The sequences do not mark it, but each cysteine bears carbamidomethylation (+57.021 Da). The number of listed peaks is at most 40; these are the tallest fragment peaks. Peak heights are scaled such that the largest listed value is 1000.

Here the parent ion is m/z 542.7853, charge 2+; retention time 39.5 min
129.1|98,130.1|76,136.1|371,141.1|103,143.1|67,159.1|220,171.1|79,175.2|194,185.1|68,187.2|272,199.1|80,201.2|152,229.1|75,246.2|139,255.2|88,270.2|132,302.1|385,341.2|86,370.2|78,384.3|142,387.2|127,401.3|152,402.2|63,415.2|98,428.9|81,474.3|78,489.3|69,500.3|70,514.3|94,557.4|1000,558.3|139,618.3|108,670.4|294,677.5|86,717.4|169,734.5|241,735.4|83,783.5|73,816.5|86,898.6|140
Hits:
1. GEDILPSTPR (confidence 0.99)
Formula: C46H77N13O17
Explained intensity: 52%
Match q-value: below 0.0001
Organism: Mycolicibacterium smegmatis
Fragment annotation:
159.1  a2+
175.2  y1+
187.2  b2+
255.2  y2-NH3+
302.1  b3+
387.2  a4+
415.2  b4+
500.3  a5+
514.3  y9++
557.4  y5+
558.3  y5+ 13C
670.4  y6+
783.5  y7+
898.6  y8+

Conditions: The sample material stems from Mycolicibacterium smegmatis. Conditions of this sample: material: whole cells; medium: Middlebrook 7H9; time: mid-exponential phase (OD600 0.8); genotype: wild type. Enzyme used for proteolysis: trypsin. The spectra were recorded on Orbitrap Fusion. Fragment m/z values are accurate only to about 0.5.